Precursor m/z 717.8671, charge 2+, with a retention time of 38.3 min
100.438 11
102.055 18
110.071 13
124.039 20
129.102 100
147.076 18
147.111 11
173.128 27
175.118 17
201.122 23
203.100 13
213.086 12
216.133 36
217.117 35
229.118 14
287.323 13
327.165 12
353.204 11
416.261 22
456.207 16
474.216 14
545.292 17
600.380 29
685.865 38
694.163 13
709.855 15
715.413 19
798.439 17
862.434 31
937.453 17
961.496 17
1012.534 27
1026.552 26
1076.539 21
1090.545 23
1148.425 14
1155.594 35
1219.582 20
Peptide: SKEEVM(ox)DAIIQR
Match confidence: 99%
Other candidates: none
Modifications: oxidation on M6
Elemental formula: C59H103N17O22S
Precursor mass error: +0.8 ppm
Matched intensity: 47%
Measured neutral mass: 1433.720 Da
What each peak is: {"685.865": "prec-64^2+", "216.133": "b2", "1155.594": "y10-64", "862.434": "y7", "600.380": "y5", "1026.552": "y9-64", "1090.545": "y9", "416.261": "y3", "1219.582": "y10", "715.413": "y6", "102.055": "Imm-E", "175.118": "y1", "961.496": "y8", "798.439": "y7-64", "456.207": "b4-18", "474.216": "b4", "327.165": "b3-18"}

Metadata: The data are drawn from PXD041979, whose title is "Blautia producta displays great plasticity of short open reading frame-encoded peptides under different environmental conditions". Taxon: Blautia producta ATCC 27340 = DSM 2950. Recorded for this sample: strain: DSM 2950; genome: CP039126; material: cells; time: exponential phase; medium: YCFA; extract: low-molecular-weight fraction, basic depletion (ACN/TEAB). Protein digestion was performed with trypsin. MS/MS fragmentation: HCD.